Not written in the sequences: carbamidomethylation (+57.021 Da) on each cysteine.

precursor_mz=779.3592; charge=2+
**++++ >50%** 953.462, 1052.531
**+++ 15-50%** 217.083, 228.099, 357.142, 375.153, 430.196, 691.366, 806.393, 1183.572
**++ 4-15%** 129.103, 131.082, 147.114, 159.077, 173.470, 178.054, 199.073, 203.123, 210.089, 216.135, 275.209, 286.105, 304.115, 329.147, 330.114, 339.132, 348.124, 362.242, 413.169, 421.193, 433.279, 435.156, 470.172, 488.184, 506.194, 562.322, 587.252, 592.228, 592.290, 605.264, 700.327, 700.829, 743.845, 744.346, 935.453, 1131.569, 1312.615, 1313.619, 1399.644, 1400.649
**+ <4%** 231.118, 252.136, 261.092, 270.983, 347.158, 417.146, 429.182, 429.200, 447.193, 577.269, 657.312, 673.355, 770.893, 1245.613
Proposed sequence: ASSEMVFDEEASKK
Assignment confidence: 99%
Chemical formula: C65H104N16O26S
Monoisotopic mass: 1556.7028 Da
Bond coverage: 13 of 13
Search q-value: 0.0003
Protein: RNA polymerase alpha subunit C-terminal domain-containing protein (KsCSTR_05280, Q1Q053)
Taxon: Kuenenia stuttgartiensis
Neutral mass: 1556.704 Da
Residues whose order the peaks leave open: none
Matched peaks: y1-18 = 129.103, a2 = 131.082, y1 = 147.114, b2 = 159.077, SE-18 internal = 199.073, MV-28 internal = 203.123, SK internal = 216.135, SE internal = 217.083, b3-18 = 228.099, MV internal = 231.118, EM internal = 261.092, y2 = 275.209, SSE-18 internal = 286.105, SSE internal = 304.115, SEM-18 internal = 330.114, a4 = 347.158, SEM internal = 348.124, b4-18 = 357.142, y3 = 362.242, b4 = 375.153, y4 = 433.279, SSEM internal = 435.156, SEMV internal = 447.193, b5-18 = 488.184, b5 = 506.194, y5 = 562.322, a6 = 577.269, b6-18 = 587.252, y10(2+) = 592.290, b6 = 605.264, y6-18 = 673.355, y6 = 691.366, y12(2+) = 700.327, y12(2+) M+1 = 700.829, y13(2+) = 743.845, y13(2+) M+1 = 744.346, y7 = 806.393, y8-18 = 935.453, y8 = 953.462, y9 = 1052.531, y10 = 1183.572, y11 = 1312.615, y11 M+1 = 1313.619, y12 = 1399.644, y12 M+1 = 1400.649

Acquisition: Organism: Candidatus Kuenenia stuttgartensis. Sample conditions: run type: fraction series; strain: CSTR1; material: cell extract; extract: size exclusion fraction F3 (0.5 mL); fraction: F3. Digest: trypsin. Mass spectrometer: Orbitrap Fusion. Fragmentation method: HCD.